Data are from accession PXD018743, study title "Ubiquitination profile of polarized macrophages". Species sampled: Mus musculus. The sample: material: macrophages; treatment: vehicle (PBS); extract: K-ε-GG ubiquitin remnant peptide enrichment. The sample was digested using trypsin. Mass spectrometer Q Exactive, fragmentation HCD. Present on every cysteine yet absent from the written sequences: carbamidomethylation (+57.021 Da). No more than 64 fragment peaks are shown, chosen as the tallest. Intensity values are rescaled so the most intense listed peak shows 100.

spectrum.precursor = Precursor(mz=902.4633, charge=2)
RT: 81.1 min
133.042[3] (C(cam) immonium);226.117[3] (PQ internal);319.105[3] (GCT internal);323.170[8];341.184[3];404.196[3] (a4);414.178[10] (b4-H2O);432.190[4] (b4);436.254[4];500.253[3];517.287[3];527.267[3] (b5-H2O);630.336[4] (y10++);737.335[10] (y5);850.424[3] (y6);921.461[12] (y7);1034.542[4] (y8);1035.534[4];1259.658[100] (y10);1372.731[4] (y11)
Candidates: {"LGCTLPQLAIAW[Dioxidation]CLR": "35%", "other": "65%"}